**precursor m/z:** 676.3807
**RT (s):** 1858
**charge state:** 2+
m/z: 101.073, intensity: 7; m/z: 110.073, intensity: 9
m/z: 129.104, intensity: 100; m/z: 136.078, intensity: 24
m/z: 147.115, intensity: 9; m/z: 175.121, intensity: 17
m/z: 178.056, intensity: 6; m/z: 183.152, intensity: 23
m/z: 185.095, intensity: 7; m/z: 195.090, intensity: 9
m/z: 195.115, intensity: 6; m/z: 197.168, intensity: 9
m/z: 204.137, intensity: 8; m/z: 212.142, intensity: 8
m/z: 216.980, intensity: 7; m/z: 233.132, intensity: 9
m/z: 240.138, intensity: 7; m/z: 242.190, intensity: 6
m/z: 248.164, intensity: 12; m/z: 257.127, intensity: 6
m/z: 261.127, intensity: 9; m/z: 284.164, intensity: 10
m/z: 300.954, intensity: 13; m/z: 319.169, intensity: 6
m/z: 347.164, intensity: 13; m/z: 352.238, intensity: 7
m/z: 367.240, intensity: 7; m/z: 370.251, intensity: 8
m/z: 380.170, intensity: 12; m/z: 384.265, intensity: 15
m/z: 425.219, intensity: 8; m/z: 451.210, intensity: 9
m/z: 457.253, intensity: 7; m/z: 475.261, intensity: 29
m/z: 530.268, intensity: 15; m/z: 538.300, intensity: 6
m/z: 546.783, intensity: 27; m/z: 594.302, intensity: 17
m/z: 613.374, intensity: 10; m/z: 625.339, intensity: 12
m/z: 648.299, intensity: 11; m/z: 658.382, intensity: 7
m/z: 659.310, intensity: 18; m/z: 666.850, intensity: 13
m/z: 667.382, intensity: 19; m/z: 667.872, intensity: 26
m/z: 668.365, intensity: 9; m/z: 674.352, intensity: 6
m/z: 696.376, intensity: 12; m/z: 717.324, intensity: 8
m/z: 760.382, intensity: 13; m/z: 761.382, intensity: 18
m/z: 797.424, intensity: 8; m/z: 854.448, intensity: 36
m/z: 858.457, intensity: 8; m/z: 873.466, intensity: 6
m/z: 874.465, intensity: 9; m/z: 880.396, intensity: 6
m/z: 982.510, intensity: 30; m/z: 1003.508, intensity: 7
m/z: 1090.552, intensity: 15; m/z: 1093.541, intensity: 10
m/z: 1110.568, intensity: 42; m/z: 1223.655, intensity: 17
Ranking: {"KIQQGTASLSYR": 0.99}
Calculated monoisotopic mass: 1350.7256 Da; Matched intensity: 34%; Bond coverage: 10 of 11; Order not shown by the fragments: S10-Y11
Fragment matches:
mz,ion
101.07,Q immonium
136.08,Y immonium
175.12,y1
242.19,b2
352.24,b3-H2O
370.25,b3
425.22,y3
538.30,y4
546.78,y10-H2O++
625.34,y5
667.87,precursor-NH3++
696.38,y6
797.42,y7
854.45,y8
982.51,y9
1093.54,y10-NH3
1110.57,y10
1223.66,y11

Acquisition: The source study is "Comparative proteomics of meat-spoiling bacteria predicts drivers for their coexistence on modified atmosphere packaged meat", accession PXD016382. Sample details: material: bacterial cells; medium: meat simulation medium; time: exponential growth phase. Digest: trypsin. Spectra were acquired by HCD fragmentation; the instrument was Q Exactive HF-X.